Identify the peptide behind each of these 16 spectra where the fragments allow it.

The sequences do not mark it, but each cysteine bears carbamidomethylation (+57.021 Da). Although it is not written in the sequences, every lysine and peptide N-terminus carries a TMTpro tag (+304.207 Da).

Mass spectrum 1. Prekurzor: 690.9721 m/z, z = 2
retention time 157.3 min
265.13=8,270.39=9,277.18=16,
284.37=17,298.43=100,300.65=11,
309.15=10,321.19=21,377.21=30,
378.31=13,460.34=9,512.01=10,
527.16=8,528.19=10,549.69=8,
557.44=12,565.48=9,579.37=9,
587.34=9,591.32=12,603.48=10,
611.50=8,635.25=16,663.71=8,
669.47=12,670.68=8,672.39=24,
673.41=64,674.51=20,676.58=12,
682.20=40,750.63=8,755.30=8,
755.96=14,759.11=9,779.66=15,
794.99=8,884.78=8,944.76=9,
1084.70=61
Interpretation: unassigned

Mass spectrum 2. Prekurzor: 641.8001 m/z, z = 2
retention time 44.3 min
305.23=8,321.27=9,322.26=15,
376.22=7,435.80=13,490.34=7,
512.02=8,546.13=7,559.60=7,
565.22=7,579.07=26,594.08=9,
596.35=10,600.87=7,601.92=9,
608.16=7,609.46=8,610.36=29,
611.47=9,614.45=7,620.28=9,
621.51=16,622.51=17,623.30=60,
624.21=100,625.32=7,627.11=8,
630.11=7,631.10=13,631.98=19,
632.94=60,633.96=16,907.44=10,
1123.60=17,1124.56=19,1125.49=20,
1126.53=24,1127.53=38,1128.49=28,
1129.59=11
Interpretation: ANCPCSNR
Chance of being right: 55%
Peak identities: b2 490.34, a3 622.51, prec-H2O^2 632.94, y7 or b5 907.44

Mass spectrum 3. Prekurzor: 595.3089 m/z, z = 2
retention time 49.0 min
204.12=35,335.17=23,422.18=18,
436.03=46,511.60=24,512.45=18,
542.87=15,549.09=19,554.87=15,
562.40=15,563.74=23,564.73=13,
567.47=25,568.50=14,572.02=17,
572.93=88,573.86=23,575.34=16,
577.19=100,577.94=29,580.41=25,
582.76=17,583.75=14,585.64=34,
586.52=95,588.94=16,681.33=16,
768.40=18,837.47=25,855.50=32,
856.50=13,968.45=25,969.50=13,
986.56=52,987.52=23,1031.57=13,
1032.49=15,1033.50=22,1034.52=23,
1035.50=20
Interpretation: unassigned

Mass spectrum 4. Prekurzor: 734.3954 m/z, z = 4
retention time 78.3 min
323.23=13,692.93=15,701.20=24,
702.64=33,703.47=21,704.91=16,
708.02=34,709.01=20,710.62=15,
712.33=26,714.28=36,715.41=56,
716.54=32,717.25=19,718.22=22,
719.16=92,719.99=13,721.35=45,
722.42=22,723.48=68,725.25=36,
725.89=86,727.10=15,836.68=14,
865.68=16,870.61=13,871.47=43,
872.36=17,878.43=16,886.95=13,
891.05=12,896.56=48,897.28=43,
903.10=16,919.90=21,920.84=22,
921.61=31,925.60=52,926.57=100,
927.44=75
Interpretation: no reliable match

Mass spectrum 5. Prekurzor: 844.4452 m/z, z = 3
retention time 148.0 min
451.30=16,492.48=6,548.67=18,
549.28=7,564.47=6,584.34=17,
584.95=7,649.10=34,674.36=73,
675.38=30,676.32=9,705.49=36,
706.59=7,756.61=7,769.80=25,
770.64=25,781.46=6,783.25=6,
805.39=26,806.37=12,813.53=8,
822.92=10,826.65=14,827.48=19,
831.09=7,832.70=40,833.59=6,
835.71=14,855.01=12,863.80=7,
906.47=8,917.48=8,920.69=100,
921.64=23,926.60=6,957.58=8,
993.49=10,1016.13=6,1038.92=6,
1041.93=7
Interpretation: ELPPELLAEIESTMPLCER
Chance of being right: 90%
Cleavages seen: 7 of 18
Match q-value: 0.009
Protein: Nipped-B-like protein (NIPBL, Q6KC79)
Peak identities: b8^2 584.34, b9^2 649.10, y5 674.36, y5 iso1 675.38, b10^2 705.49, b11^2 769.80, y6 805.39, y6 iso1 806.37, b12^2 813.53, b13-H2O^2 855.01, y7 906.47, b14-H2O^2 920.69, y8 993.49

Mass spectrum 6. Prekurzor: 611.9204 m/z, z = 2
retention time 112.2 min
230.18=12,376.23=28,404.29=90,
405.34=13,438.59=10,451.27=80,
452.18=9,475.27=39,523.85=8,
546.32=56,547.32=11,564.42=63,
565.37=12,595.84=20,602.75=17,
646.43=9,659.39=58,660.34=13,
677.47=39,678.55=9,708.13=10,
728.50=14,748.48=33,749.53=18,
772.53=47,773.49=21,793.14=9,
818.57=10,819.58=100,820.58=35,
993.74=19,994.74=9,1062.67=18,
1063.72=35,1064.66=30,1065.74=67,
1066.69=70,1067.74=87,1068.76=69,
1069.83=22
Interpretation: no reliable match

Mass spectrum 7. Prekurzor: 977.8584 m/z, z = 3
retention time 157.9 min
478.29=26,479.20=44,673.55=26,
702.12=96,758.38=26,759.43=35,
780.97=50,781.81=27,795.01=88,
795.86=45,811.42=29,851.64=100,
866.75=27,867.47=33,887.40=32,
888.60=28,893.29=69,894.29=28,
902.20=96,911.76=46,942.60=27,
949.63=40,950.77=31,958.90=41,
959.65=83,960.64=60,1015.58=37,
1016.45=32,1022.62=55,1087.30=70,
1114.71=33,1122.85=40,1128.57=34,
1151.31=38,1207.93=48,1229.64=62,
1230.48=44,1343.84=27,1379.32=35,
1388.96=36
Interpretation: none found

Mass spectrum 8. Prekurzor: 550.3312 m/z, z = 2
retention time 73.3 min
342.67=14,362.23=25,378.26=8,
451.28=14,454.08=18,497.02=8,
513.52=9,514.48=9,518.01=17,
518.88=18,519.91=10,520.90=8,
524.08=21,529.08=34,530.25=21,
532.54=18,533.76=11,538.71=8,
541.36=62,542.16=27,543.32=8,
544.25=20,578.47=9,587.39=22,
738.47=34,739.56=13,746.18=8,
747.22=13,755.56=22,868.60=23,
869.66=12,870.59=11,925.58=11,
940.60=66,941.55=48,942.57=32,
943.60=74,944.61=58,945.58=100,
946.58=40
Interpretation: GPAGPALGR
Chance of being right: 85%
Cleavages seen: 5 of 8
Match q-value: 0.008
Protein: Cdc42 effector protein 1 (CDC42EP1, Q00587)
Peak identities: b1 362.23, prec-H2O^2 541.36, b4 587.39, y8 738.47, y8 iso1 739.56, b6 755.56, b7 868.60, b7 iso1 869.66, b8 925.58

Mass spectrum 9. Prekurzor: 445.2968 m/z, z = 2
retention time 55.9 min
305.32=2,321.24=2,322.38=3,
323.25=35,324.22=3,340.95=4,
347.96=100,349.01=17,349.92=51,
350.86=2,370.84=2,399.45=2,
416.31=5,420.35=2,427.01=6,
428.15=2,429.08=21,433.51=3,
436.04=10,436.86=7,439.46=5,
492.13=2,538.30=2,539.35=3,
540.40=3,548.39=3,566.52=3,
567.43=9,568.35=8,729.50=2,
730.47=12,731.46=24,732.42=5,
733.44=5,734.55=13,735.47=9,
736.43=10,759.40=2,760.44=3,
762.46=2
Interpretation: none found

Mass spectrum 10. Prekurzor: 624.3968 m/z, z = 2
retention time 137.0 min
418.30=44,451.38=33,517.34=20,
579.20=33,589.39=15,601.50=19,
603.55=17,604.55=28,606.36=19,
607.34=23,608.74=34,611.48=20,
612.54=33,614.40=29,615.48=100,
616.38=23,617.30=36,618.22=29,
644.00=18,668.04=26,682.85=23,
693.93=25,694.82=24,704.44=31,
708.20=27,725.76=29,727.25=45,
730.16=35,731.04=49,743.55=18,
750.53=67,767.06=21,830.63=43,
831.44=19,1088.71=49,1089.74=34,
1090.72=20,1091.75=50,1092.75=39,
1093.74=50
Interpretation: IVILLCGR
Chance of being right: 55%
Peak identities: b1 418.30, b2 517.34, b3-H2O 612.54, prec-H2O^2 615.48, b4 743.55, y7 830.63, y7 iso1 831.44

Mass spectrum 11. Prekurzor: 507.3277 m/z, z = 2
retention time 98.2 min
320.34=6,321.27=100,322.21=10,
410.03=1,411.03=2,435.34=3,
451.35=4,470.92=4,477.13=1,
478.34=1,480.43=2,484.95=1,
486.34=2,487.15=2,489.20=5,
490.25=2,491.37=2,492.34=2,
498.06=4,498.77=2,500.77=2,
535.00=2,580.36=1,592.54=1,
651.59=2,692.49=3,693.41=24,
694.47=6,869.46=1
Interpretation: unidentified

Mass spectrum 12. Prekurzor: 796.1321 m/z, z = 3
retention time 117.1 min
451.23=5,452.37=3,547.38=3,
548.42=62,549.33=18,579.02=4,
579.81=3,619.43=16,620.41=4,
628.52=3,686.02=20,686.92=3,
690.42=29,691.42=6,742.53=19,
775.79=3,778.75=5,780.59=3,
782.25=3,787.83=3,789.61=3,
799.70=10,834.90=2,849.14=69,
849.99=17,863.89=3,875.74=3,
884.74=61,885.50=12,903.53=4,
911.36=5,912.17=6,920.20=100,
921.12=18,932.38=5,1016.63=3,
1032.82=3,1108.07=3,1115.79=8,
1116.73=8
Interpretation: unidentified

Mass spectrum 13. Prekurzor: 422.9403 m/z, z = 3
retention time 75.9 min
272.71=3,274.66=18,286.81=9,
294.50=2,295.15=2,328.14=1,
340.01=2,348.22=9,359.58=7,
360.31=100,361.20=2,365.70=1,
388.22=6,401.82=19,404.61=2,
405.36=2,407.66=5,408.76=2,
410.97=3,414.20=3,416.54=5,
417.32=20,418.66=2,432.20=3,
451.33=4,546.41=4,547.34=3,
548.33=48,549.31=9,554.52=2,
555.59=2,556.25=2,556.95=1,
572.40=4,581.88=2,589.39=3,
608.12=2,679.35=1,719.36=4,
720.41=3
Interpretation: no reliable match

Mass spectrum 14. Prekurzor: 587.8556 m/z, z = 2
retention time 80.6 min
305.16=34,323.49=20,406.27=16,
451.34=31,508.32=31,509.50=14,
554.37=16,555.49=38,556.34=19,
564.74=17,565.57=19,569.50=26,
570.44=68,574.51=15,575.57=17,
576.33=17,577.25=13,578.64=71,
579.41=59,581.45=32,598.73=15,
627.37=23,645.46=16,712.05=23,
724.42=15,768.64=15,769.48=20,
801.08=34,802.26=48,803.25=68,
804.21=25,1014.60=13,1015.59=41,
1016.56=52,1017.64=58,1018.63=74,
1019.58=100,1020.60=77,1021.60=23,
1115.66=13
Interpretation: TGRAPRGR
Chance of being right: 60%
Peak identities: b1 406.27, prec-H2O^2 578.64, y7 769.48

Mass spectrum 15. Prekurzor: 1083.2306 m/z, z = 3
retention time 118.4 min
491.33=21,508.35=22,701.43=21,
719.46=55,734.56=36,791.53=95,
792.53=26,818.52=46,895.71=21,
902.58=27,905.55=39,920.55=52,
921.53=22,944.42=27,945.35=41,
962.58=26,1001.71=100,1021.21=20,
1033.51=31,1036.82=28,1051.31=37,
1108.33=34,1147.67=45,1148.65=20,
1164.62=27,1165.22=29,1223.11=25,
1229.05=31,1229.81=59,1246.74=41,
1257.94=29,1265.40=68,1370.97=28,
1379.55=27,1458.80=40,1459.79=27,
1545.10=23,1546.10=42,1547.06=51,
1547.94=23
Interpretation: not identified

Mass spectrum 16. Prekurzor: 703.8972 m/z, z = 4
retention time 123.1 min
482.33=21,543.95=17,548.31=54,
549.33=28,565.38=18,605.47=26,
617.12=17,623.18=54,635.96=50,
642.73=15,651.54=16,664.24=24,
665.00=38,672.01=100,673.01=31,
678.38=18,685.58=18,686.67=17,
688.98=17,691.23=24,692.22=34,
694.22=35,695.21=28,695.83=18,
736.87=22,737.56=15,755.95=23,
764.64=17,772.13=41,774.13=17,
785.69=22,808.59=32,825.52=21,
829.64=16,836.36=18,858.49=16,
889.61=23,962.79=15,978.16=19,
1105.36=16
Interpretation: unidentified

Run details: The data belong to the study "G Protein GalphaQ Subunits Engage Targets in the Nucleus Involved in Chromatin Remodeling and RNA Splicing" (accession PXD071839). The sample is from Homo sapiens. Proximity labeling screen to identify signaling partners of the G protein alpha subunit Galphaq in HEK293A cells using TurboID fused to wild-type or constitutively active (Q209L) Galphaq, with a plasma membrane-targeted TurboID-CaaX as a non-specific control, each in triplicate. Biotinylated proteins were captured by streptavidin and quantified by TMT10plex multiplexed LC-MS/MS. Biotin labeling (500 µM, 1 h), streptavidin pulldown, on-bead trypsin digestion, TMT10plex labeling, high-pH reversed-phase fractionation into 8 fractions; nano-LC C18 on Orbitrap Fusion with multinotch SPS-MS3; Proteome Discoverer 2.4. Sample details: strain: HEK293A; material: cells; extract: streptavidin pulldown of biotinylated proteins; multiplexed conditions: Galphaq(Q209L)-TurboID, Galphaq(wild type)-TurboID, TurboID-CaaX control. enzyme=trypsin. Acquisition: CID on Orbitrap Fusion. Fragment tolerance: 0.5 m/z.